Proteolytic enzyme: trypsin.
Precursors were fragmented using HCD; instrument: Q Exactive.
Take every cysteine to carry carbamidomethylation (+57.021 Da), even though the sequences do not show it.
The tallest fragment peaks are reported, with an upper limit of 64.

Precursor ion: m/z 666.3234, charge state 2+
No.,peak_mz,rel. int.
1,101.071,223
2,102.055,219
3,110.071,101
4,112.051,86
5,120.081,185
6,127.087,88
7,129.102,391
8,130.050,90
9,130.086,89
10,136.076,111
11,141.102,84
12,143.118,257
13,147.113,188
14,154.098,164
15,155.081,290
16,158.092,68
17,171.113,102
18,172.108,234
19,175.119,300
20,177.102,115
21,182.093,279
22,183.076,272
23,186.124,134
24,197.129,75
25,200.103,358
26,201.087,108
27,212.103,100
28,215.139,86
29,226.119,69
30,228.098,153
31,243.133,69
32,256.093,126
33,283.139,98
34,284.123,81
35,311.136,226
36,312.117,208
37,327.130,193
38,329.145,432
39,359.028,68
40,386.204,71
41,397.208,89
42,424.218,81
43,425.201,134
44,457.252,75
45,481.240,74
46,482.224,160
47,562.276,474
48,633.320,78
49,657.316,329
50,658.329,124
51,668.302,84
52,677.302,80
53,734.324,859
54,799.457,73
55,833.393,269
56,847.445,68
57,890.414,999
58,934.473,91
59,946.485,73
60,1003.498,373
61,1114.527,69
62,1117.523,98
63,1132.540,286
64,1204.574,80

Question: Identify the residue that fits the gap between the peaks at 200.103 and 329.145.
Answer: The match is glutamate (E): gap 129.042, residue mass 129.043.

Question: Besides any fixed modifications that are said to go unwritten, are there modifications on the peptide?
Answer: No.

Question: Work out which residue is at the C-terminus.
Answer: Arginine [R].

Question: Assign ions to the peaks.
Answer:
y(1) +R 175.119
y(5) 562.276
y(6) +D 677.302
y(7) +G 734.324
y(8) +V 833.393
y(9) +G 890.414
y(10) +L 1003.498
y(11) +E 1132.540
b(2) +QA 200.103
b(3) +E 329.145
y(1)-NH3 158.092
y(11)-H2O 1114.527
b(2)-H2O 182.093
b(2)-NH3 183.076
b(3)-H2O 311.136
b(3)-NH3 312.117
b(4)-H2O 424.218
b(4)-NH3 425.201
b(5)-H2O 481.240
b(5)-NH3 482.224
a(1) 101.071
a(2) 172.108
precursor-H2O²⁺ 657.316
internal LG-CO 143.118
internal LG 171.113
internal AE 201.087
internal EL-CO 215.139
internal EL 243.133
imm. E 102.055

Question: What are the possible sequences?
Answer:
- QAELGVGDCGGLR, probability 0.99

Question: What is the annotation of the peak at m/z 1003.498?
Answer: That's y(10) at m/z 1003.498, in other words the last 10 residues (LGVGDCGGLR), charge 1+.

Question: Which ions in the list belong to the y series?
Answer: y1, y5, y6, y7, y8, y9, y10 and y11.

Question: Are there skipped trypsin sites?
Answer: It has none.

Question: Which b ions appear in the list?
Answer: b2 and b3.